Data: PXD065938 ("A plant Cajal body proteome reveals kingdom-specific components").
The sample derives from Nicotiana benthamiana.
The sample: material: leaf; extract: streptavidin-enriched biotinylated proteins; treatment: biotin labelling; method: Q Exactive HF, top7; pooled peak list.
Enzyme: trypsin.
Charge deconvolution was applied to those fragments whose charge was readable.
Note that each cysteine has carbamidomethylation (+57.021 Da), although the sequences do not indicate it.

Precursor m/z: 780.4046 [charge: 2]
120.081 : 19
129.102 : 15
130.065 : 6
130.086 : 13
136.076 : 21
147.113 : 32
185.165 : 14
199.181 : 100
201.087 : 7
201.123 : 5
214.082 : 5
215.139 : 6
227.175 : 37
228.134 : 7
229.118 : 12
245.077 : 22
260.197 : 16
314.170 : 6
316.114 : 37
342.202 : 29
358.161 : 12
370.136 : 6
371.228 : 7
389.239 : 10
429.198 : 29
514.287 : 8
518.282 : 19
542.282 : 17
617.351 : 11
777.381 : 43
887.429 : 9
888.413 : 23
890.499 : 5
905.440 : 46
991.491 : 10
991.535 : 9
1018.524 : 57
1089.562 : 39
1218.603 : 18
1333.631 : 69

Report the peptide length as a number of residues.
It contains 13 residues.

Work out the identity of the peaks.
147.11,y1 +K
260.20,y2 +L
389.24,y3 +E
518.28,y4 +E
617.35,y5 +V
777.38,y6 +C
905.44,y7 +Q
1018.52,y8 +L
1089.56,y9 +A
1218.60,y10 +E
1333.63,y11 +D
227.18,b2 +LL
342.20,b3 +D
542.28,b5 +EA
129.10,y1-H2O
130.09,y1-NH3
371.23,y3-H2O
887.43,y7-H2O
888.41,y7-NH3
199.18,a2
514.29,a5
201.09,EA internal
201.12,LD-CO internal
229.12,LD internal
245.08,DE internal
314.17,EAL internal
316.11,DEA internal
358.16,LDE internal
429.20,LDEA internal

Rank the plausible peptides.
LLDEALQCVEELK (high)